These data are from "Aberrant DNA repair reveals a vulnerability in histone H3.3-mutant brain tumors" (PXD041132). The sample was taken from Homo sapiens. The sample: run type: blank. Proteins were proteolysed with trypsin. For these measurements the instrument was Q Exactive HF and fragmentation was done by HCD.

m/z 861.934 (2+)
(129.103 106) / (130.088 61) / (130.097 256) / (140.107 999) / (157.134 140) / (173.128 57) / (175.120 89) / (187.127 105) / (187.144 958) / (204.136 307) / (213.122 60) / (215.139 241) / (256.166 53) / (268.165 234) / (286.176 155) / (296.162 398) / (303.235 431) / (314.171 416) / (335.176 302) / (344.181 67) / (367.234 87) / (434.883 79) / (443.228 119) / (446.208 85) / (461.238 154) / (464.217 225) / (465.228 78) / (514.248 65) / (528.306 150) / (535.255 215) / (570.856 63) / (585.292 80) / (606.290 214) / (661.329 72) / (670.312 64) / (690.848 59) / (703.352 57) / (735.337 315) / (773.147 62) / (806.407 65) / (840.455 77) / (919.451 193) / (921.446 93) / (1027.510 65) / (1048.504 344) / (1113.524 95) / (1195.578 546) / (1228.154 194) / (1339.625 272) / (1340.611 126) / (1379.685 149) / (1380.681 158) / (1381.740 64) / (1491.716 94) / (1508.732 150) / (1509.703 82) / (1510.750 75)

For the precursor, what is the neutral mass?
1721.853 Da, where the mass equals 2 times (m/z − 1.00728).

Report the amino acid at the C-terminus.
Lysine (K).

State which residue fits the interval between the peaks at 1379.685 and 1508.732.
The spacing comes out at 129.047. That corresponds to glutamate (E), residue mass 129.043.

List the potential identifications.
TIEK[+56.0262]FEK[+56.0262]EAAEMGK - 0.90

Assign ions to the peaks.
a2 at 187.144 | y10 at 1195.578 | int EK[+56.0262] at 314.171 | int EK[+56.0262]-H2O at 296.162 | y9 at 1048.504 | y7 at 735.337 | y2 at 204.136 | y3 at 335.176 | b2 at 215.139 | y4 at 464.217 | y5 at 535.255 | y6 at 606.290 | y8 at 919.451 | y11 13C at 1380.681 | int EK[+56.0262]-CO at 286.176 | int EK[+56.0262]F at 461.238 | b4 at 528.306 | y12 at 1508.732 | y11 at 1379.685 | int EK[+56.0262]F-H2O at 443.228 | y1-H2O at 129.103 | y12-NH3 at 1491.716 | y4-H2O at 446.208 | b3 at 344.181 | int EK[+56.0262]EA at 514.248 | y1-NH3 at 130.088

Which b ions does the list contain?
b2, b3 and b4.

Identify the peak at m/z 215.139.
The peak at m/z 215.139 is assigned to b2, which represents the first 2 residues (TI), charge 1+.